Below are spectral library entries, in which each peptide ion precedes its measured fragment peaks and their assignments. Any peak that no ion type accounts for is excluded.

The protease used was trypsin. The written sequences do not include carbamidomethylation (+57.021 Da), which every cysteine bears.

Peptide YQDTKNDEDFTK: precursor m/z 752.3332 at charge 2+
- peak 136.076 / 1000 "immonium Y"
- peak 1212.523 / 517 "y10"
- peak 147.113 / 489 "y1"
- peak 129.102 / 441 "y1-H2O"
- peak 868.365 / 324 "y7"
- peak 248.161 / 229 "y2"
- peak 395.231 / 195 "y3"
- peak 292.130 / 147 "b2"
- peak 662.281 / 128 "y11-NH3++"
- peak 407.159 / 123 "b3"
- peak 1097.490 / 120 "y9"
- peak 670.802 / 115 "y11++"
- peak 130.086 / 113 "y1-NH3"
- peak 743.331 / 112 "prec-H2O++"
- peak 120.081 / 104 "immonium F"
- peak 244.093 / 99 "internal-QD"
Match confidence: very strong, 99%

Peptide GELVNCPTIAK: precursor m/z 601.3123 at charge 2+
- peak 86.100 / 1000 "immonium L/I"
- peak 187.073 / 922 "b2"
- peak 300.158 / 632 "b3"
- peak 803.412 / 481 "y7"
- peak 529.335 / 479 "y5"
- peak 159.079 / 341 "a2"
- peak 341.132 / 245 "internal-CPT-H2O"
- peak 902.477 / 242 "y8"
- peak 359.139 / 218 "internal-CPT"
- peak 383.231 / 191 "internal-PTIA"
- peak 689.376 / 188 "y6"
- peak 331.228 / 164 "y3"
- peak 147.115 / 161 "y1"
- peak 272.160 / 148 "a3"
- peak 511.324 / 148 "y5-H2O"
- peak 312.193 / 121 "internal-PTI"
Match confidence: very strong, 99%